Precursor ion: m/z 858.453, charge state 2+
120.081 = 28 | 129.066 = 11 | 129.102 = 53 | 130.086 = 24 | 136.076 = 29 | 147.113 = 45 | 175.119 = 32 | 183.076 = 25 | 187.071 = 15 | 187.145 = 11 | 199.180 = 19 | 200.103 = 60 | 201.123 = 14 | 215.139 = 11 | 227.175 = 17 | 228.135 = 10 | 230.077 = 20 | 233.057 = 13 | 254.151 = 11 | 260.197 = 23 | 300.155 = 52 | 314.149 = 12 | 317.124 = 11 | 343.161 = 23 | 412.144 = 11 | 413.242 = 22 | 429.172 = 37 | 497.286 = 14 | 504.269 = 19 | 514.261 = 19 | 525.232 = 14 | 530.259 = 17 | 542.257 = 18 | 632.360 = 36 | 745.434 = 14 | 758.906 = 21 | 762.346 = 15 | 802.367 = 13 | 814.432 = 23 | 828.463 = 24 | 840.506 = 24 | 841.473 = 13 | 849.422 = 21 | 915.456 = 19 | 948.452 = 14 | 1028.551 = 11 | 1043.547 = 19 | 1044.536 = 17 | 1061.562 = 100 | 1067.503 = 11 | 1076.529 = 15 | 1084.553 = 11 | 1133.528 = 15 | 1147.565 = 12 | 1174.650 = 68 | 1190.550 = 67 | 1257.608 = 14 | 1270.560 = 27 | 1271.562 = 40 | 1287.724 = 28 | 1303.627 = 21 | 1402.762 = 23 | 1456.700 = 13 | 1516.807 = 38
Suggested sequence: AQNDLIW(ox)NIKDELK - 75%
Measured neutral mass: 1714.891 Da
Peak annotations: 129.102 -> y1-H2O, 130.086 -> y1-NH3, 147.113 -> y1, 183.076 -> b2-NH3, 199.180 -> internal-LI-CO, 200.103 -> b2, 227.175 -> internal-LI, 228.135 -> internal-NI, 230.077 -> internal-ND, 260.197 -> y2, 314.149 -> b3, 317.124 -> internal-W(ox)N, 343.161 -> internal-NDL, 412.144 -> b4-NH3, 429.172 -> b4, 504.269 -> y4, 514.261 -> a5, 525.232 -> b5-NH3, 542.257 -> b5, 632.360 -> y5, 745.434 -> y6, 758.906 -> y12(2+), 814.432 -> y13-NH3(2+), 841.473 -> y7-H2O, 1043.547 -> y8-H2O, 1044.536 -> y8-NH3, 1061.562 -> y8, 1067.503 -> b9-NH3, 1084.553 -> b9, 1174.650 -> y9, 1287.724 -> y10, 1402.762 -> y11, 1456.700 -> b12, 1516.807 -> y12

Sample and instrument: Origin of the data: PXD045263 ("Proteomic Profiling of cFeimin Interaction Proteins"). The analysed material came from Homo sapiens. Conditions of this sample: strain: HSkMC; material: skeletal muscle cells; genotype: overexpression of Flag-tagged cFeimin; treatment: adenoviral infection; bait Flag-cFeimin; time: 48 h differentiation; extract: anti-Flag (DYKDDDK) agarose pull-down; fraction: gel region 75-150 kDa. Enzymatic digestion was performed using trypsin. Recorded with HCD fragmentation (instrument: Orbitrap Fusion).